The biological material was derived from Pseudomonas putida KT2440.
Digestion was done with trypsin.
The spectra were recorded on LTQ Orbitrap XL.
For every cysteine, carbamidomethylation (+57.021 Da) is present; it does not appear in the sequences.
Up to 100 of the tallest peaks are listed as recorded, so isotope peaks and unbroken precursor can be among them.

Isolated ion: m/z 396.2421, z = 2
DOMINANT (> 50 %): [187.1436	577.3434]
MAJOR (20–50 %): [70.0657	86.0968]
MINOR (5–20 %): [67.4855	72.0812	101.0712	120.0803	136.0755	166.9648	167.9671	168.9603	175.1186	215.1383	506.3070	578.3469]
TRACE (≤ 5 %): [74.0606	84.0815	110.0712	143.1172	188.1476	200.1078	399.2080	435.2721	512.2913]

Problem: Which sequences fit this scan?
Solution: TLAAFLR [98%]

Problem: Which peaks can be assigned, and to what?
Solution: [(187.1436, "a2"), (577.3434, "y5"), (86.0968, "imm L/I"), (215.1383, "b2"), (578.3469, "y5 isotope"), (506.3070, "y4"), (175.1186, "y1"), (120.0803, "imm F"), (188.1476, "a2 isotope"), (74.0606, "a1"), (435.2721, "y3")]

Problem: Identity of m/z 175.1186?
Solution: That peak, m/z 175.1186, is y1: the last residue (R), charge 1+.